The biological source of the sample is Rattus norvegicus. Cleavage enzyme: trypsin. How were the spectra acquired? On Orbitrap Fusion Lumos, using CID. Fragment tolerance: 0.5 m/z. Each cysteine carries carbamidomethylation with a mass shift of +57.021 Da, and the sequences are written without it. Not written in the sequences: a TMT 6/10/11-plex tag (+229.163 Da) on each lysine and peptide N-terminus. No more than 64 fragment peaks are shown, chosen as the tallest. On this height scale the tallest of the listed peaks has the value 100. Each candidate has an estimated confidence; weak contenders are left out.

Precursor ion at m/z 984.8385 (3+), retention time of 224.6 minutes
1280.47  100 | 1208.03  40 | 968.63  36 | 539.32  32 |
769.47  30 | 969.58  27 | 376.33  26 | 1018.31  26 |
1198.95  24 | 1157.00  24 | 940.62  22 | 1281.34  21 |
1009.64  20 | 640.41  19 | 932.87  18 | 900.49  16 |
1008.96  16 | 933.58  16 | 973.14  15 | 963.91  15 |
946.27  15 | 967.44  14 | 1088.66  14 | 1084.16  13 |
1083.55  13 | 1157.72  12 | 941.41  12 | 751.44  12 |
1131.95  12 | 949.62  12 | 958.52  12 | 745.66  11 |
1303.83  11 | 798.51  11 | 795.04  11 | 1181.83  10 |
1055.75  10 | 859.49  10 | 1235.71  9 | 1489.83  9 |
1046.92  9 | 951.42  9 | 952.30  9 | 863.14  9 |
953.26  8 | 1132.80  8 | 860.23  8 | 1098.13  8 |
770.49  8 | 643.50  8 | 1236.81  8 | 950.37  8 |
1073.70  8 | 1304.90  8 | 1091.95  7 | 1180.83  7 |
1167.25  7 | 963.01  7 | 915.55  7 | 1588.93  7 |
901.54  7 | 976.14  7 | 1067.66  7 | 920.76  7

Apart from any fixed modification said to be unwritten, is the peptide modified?
None.

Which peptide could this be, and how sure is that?
GLVNNAGISTFGEVEFTSMETYK
Match confidence: 0.99
Also possible: n/a

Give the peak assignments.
{"376.33": "y1", "539.32": "y2", "640.41": "y3", "643.50": "b11-H2O²⁺", "745.66": "b13²⁺", "751.44": "y4-H2O", "769.47": "y4", "770.49": "y4 13C", "795.04": "b14²⁺", "798.51": "b6", "859.49": "b15²⁺", "900.49": "y5", "901.54": "y5 13C", "940.62": "a8 or y14-H2O²⁺", "949.62": "y14²⁺", "968.63": "b8", "1055.75": "b9", "1083.55": "b19-H2O²⁺", "1088.66": "y7", "1157.00": "b20²⁺", "1208.03": "b21²⁺", "1235.71": "y8", "1236.81": "y8 13C", "1280.47": "b22-H2O²⁺", "1303.83": "b11", "1304.90": "b11 13C", "1489.83": "b13", "1588.93": "b14"}

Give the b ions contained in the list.
b6, b8, b9, b11, b13, b14, b15, b20 and b21.